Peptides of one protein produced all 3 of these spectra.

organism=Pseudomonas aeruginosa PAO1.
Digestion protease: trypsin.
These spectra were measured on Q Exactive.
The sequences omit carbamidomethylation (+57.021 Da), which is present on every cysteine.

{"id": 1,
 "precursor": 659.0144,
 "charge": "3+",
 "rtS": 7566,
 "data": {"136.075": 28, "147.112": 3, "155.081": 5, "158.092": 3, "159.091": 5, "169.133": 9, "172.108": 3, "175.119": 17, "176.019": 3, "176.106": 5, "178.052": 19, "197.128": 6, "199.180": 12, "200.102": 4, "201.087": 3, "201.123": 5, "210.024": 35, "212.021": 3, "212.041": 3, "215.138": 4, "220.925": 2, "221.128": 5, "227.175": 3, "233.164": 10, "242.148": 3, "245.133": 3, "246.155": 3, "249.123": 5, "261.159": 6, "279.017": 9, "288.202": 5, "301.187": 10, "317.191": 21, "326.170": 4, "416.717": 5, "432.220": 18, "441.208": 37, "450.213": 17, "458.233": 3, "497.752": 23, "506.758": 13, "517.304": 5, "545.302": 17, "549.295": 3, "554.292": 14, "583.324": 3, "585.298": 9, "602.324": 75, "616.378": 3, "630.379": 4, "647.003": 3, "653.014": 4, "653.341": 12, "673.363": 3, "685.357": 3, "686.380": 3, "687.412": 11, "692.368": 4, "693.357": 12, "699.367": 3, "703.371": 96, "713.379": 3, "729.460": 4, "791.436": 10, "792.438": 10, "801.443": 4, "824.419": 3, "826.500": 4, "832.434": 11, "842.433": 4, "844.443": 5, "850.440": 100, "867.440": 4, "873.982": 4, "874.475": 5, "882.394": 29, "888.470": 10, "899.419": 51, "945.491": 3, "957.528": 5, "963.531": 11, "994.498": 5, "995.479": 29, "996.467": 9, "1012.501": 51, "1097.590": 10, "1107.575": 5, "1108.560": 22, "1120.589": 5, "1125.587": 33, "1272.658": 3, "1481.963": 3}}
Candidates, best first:
1. QADARELDLLFTGLDAAR | 99%
Marked peaks: 158.092 -> y1-NH3, 172.108 -> a2, 175.119 -> y1, 199.180 -> internal LL-CO, 200.102 -> b2, 221.128 -> internal FT-CO, 227.175 -> internal LL, 233.164 -> internal LF-CO, 246.155 -> y2, 249.123 -> internal FT, 261.159 -> internal LF, 317.191 -> y3, 416.717 -> y8-H2O^2+, 432.220 -> y4, 441.208 -> b8-H2O^2+, 450.213 -> b8^2+, 497.752 -> b9-H2O^2+, 506.758 -> b9^2+, 545.302 -> y5, 554.292 -> b10-H2O^2+, 585.298 -> y6-NH3, 602.324 -> y6, 653.014 -> prec-H2O^3+, 653.341 -> prec-NH3^3+, 685.357 -> y7-H2O, 703.371 -> y7, 832.434 -> y8-H2O, 850.440 -> y8, 882.394 -> b8-NH3, 888.470 -> y16^2+, 899.419 -> b8, 963.531 -> y9, 994.498 -> b9-H2O, 995.479 -> b9-NH3, 1012.501 -> b9, 1097.590 -> a10, 1107.575 -> b10-H2O, 1108.560 -> b10-NH3, 1125.587 -> b10, 1272.658 -> b11

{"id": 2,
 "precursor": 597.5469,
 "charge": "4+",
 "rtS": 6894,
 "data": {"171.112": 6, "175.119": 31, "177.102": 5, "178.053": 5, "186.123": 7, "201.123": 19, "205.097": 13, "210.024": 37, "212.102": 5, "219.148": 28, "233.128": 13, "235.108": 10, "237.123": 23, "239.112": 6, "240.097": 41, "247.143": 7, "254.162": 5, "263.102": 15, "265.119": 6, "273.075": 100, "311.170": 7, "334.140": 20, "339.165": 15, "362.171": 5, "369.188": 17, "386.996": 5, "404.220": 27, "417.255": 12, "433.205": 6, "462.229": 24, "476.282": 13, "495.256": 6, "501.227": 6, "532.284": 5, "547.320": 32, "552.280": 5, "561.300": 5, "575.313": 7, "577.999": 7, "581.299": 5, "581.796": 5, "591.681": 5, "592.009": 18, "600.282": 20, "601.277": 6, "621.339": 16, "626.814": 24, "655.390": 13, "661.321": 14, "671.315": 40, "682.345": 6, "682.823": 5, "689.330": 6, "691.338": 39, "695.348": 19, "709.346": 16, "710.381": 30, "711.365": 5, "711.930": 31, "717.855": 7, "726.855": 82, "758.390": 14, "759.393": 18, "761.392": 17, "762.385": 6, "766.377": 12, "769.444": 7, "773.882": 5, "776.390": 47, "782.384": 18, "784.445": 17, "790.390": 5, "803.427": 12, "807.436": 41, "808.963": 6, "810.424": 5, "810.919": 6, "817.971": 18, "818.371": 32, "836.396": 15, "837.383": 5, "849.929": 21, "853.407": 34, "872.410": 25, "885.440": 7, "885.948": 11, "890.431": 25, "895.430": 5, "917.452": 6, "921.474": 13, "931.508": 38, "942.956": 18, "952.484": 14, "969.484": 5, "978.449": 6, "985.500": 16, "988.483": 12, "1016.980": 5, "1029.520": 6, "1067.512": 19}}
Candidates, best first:
1. QQVFDAFVAEGKDVSAYDRNK | 99%
Marked peaks: 239.112 -> b2-H2O, 240.097 -> b2-NH3, 334.140 -> internal FDA, 339.165 -> b3-NH3, 362.171 -> internal VFD, 417.255 -> y3, 433.205 -> internal VFDA, 532.284 -> y4, 600.282 -> b5-H2O, 626.814 -> y11^2+, 671.315 -> b6-H2O, 682.345 -> y12-H2O^2+, 682.823 -> y12-NH3^2+, 689.330 -> b6, 691.338 -> y12^2+, 695.348 -> y5, 709.346 -> b13-H2O^2+, 717.855 -> y13-H2O^2+, 726.855 -> y13^2+, 766.377 -> y6, 776.390 -> y14^2+, 818.371 -> b7-H2O, 836.396 -> b7, 849.929 -> y15^2+, 853.407 -> y7, 885.440 -> y16^2+, 885.948 -> y16^2+ 13C, 917.452 -> b8-H2O, 942.956 -> y17^2+, 952.484 -> y8, 988.483 -> b9-H2O, 1067.512 -> y9

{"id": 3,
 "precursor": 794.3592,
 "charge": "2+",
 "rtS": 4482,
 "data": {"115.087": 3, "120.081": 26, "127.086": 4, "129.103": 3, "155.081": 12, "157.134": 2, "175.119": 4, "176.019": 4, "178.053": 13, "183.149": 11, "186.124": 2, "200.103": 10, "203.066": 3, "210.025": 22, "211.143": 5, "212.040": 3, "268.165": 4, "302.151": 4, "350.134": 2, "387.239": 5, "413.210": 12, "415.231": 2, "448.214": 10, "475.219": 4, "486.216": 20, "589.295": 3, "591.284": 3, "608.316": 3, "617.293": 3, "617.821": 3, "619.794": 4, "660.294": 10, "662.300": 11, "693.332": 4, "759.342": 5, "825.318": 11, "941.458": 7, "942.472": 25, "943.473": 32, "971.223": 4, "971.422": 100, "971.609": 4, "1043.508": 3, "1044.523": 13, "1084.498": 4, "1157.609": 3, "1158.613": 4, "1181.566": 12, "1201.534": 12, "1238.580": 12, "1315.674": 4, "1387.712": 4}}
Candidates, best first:
1. SDFGPLPDQSMHEK | 99%
Marked peaks: 120.081 -> Imm-F, 127.086 -> internal GP-CO, 129.103 -> y1-H2O, 155.081 -> internal GP, 183.149 -> internal PL-CO, 203.066 -> b2, 211.143 -> internal PL, 268.165 -> internal GPL, 302.151 -> internal FGP, 350.134 -> b3, 413.210 -> y3, 415.231 -> internal FGPL, 486.216 -> y8^2+, 589.295 -> a6, 591.284 -> y10^2+, 617.293 -> b6, 619.794 -> y11^2+, 693.332 -> y12^2+, 759.342 -> y6, 971.422 -> y8, 1084.498 -> y9, 1181.566 -> y10, 1238.580 -> y11

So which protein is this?
Isocitrate lyase (PA2634, Q9I0K4).

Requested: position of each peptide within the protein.
SDFGPLPDQSMHEK (110-123), QADARELDLLFTGLDAAR (139-156), QQVFDAFVAEGKDVSAYDRNK (393-413).

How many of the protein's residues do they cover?
Coverage 10% (53/531 residues).